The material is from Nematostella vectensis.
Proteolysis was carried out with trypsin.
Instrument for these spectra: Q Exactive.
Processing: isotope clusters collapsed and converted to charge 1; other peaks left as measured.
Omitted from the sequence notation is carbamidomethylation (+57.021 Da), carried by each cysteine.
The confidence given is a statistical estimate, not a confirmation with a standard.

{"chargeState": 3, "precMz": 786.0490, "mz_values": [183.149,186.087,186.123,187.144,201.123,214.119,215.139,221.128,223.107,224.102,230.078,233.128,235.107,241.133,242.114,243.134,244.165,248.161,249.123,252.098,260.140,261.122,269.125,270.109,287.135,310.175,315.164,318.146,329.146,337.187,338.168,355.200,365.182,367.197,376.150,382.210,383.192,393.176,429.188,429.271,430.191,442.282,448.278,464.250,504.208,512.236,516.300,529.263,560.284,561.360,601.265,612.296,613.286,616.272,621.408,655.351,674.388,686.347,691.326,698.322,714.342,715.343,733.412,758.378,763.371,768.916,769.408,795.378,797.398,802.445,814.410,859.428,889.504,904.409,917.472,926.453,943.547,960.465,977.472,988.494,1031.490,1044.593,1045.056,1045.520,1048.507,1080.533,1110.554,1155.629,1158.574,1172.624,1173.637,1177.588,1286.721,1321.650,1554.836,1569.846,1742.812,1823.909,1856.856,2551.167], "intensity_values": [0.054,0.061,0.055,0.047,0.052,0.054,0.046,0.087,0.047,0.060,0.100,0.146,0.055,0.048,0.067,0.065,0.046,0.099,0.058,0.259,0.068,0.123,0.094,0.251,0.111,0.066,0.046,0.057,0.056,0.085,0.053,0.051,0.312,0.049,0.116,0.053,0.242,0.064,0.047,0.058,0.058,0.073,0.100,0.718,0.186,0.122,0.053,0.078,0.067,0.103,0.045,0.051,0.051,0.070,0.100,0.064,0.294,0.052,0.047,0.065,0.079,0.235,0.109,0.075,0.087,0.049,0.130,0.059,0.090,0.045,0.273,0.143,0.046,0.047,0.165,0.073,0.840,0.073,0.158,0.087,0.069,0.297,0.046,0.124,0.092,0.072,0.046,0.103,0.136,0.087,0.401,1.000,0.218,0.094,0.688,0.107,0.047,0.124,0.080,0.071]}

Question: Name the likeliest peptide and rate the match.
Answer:
1. WVDTNVVYAMPYDQPIPGYK 0.99

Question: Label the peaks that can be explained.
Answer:
1177.588  y10
464.250  y4
674.388  y6
814.410  b7
715.343  b6
504.208  int PYDQ
917.472  y8
977.472  b8
376.150  int PYD
1048.507  b9
714.342  int PYDQPI
1080.533  y9
616.272  b5
1031.490  b9-NH3
310.175  y2
430.191  int VDTN
318.146  int PGY
367.197  y3
315.164  int TNV
802.445  y7
601.265  int PYDQP